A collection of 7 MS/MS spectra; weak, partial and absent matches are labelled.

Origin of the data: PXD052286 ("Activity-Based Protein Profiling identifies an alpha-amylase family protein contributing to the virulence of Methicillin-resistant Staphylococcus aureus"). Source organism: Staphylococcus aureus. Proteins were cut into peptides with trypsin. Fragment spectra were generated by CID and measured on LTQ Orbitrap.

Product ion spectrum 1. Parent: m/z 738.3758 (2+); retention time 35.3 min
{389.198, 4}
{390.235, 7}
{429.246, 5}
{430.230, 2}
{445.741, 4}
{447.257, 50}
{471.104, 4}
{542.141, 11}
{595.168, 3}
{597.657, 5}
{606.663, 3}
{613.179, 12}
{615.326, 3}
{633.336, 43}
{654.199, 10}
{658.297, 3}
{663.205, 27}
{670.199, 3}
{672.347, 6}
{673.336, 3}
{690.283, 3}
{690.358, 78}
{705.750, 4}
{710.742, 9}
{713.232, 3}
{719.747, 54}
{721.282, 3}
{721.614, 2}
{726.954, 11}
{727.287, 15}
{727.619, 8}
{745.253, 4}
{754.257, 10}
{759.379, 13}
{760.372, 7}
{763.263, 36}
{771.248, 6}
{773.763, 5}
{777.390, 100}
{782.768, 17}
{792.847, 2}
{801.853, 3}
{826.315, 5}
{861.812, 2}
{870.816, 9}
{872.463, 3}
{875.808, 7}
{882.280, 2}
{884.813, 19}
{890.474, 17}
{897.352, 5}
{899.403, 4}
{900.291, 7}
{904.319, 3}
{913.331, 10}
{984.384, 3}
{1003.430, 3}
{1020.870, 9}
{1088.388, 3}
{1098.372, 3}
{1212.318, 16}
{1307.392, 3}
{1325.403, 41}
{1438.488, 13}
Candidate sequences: not identified

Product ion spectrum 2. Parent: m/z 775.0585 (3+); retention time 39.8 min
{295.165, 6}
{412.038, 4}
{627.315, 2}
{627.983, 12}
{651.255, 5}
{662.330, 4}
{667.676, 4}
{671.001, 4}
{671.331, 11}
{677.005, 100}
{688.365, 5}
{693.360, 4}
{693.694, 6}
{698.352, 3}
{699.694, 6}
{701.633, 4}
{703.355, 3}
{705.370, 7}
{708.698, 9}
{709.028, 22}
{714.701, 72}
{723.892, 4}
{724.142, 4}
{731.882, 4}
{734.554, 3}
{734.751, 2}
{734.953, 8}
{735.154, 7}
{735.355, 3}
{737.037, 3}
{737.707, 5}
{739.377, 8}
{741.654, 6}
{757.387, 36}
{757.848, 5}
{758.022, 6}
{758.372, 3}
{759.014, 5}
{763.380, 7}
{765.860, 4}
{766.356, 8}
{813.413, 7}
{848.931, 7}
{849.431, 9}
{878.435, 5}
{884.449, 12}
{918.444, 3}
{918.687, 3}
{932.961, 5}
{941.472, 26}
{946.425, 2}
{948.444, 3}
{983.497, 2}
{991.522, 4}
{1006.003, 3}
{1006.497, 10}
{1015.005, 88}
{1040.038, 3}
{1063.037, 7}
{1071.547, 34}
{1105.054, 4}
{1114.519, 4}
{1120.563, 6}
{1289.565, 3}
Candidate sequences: no peptide assigned

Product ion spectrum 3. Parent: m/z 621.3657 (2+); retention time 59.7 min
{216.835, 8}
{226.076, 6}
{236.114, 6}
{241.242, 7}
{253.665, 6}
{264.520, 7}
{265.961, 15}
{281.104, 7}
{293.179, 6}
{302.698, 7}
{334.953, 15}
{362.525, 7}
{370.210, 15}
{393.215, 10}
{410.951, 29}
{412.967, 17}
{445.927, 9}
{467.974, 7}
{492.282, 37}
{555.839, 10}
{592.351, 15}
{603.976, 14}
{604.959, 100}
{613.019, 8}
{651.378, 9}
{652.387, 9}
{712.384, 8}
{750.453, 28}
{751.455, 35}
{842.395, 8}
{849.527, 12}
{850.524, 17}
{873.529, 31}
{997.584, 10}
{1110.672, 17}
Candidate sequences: no peptide assigned

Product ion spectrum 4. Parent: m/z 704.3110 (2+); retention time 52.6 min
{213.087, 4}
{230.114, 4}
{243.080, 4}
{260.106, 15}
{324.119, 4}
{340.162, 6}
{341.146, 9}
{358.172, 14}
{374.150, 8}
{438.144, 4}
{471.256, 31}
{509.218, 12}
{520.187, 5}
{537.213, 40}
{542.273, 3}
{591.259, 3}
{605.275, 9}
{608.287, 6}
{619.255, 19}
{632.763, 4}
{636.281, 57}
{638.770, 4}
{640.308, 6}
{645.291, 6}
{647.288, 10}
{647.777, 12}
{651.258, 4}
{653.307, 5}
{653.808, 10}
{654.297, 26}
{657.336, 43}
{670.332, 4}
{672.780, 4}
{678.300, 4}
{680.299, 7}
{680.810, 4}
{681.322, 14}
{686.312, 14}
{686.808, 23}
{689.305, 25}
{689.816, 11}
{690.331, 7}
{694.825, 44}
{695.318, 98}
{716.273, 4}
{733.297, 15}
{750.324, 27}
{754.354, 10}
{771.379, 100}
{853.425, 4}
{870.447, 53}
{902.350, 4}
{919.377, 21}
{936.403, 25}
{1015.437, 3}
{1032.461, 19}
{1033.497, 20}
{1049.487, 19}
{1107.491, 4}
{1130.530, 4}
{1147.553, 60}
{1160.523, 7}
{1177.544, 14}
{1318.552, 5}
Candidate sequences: none found

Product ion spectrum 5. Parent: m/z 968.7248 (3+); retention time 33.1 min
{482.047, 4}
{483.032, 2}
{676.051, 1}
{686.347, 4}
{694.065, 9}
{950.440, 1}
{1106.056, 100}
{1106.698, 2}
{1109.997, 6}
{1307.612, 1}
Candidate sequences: unassigned

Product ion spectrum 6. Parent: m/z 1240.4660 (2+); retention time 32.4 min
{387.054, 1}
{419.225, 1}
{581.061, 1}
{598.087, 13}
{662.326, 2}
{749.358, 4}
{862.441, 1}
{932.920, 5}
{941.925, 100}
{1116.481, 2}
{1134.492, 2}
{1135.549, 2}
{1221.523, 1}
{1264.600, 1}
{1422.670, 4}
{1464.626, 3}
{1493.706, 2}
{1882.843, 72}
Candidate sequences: no peptide assigned

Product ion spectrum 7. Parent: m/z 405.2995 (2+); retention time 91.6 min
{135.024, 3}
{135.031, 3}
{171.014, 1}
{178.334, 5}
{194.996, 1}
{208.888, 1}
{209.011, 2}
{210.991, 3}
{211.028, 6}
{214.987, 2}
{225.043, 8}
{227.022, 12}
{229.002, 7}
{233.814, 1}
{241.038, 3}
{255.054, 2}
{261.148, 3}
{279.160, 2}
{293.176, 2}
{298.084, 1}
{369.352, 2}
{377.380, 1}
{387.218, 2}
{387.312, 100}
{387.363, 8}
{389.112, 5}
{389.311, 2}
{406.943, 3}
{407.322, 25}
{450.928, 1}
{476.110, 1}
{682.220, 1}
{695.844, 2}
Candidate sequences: unidentified